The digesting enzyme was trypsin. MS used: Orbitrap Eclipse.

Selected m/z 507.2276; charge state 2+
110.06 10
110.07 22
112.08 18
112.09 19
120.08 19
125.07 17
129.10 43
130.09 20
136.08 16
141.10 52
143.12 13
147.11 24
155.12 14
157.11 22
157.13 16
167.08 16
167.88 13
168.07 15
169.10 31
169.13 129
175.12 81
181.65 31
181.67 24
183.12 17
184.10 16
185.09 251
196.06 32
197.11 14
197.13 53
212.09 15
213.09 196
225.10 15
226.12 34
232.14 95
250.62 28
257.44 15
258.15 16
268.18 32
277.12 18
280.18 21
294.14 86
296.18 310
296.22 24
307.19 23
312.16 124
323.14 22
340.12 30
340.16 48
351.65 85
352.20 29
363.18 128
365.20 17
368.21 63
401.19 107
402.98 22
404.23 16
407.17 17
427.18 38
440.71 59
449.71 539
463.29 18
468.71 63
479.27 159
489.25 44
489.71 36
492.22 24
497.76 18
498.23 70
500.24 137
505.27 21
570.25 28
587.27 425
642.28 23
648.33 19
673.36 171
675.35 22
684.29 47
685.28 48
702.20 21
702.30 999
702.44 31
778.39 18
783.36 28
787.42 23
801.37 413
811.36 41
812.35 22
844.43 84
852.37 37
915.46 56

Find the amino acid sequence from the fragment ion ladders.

The neutral mass of the precursor (m/z 507.2276, 2+) is 1012.441 Da.

The y-ion series, read from the C-terminus, with a start of 19.018 (water plus a proton):
y1 175.12: +156.10 = R
y2 232.14: +57.02 = G
y3 363.18: +131.04 = M
y4 500.24: +137.06 = H
y5 587.27: +87.03 = S
y6 702.30: +115.03 = D
y7 801.37: +99.07 = V
Taking the last y ion from MH+ leaves 212.08 = a gap that could be D + P

The b series is read from the N-terminus and starts from a proton (1.007):
b2 213.09: +212.08 = a gap that could be D + P
b3 312.16: +99.07 = V
b4 427.18: +115.02 = D

From these steps alone: [212.08]VDSHMGR.

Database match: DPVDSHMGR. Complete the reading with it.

Gap 212.08 -> DP (212.080)
Total: 1012.440 Da calculated, 1012.441 Da from the precursor.

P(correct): 0.99
Fragment annotation: 110.07 is immonium H; 112.09 is immonium R-NH3; 157.11 is y1-H2O; 169.13 is internal-PV-CO; 175.12 is y1; 185.09 is a2; 197.13 is internal-PV; 213.09 is b2; 225.10 is internal-SH; 232.14 is y2; 250.62 is y4++; 294.14 is y5++; 312.16 is b3; 351.65 is y6++; 363.18 is y3; 401.19 is y7++; 427.18 is b4; 440.71 is y8-H2O++; 449.71 is y8++; 500.24 is y4; 570.25 is y5-NH3; 587.27 is y5; 684.29 is y6-H2O; 685.28 is y6-NH3; 702.30 is y6; 783.36 is y7-H2O; 801.37 is y7